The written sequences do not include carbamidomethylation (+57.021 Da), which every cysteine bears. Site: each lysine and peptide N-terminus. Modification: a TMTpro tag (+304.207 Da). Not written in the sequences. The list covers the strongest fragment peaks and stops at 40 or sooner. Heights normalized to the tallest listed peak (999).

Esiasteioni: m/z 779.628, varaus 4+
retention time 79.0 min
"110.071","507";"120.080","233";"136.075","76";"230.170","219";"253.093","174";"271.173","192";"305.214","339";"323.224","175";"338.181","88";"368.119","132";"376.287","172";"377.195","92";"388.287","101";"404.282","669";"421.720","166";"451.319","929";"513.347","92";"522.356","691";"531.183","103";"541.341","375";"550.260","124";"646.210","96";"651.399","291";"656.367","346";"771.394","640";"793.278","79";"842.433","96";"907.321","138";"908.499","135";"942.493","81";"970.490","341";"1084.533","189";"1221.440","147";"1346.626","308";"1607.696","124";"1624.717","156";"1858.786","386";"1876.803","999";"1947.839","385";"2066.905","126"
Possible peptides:
  VHN[Deamidated]DAQNFDYDHDAFLGAEEAK, 0.99
PTMs: deamidation on N3
Molecular formula: C125[13C]14H201N31[15N]4O46
Calculated mass: 3114.4816 Da
Cleavages seen: 15 of 21
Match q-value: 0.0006
From protein: Calumenin (Calu, O35887)
Precursor neutral mass: 3114.483 Da
Residues the ladder does not order: F8-D9, Y10-D11, H12-D13, F15-L16, G17-E19
Peak annotations:
110.071 immonium H
120.080 immonium F
136.075 immonium Y
253.093 HN[Deamidated] internal
271.173 b2 2+
305.214 whole tag
368.119 HN[Deamidated]D internal
376.287 a1
377.195 b4-H2O 2+
404.282 b1
421.720 b5 2+
451.319 y1
513.347 a2
522.356 y2
531.183 DYDH internal
541.341 b2
651.399 y3
656.367 b3
771.394 b4
842.433 b5
908.499 y6
942.493 a6
970.490 b6
1084.533 b7
1346.626 b9
1607.696 b11-NH3
1624.717 b11
1858.786 b13-H2O
1876.803 b13
1947.839 b14

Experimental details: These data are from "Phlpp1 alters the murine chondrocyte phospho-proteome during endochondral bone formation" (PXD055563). Source organism: Mus musculus. Conditions of this sample: material: chondrocytes; extract: total protein (unenriched); fraction: 12. Protease for the digest: trypsin. Spectra were acquired on Orbitrap Fusion Lumos.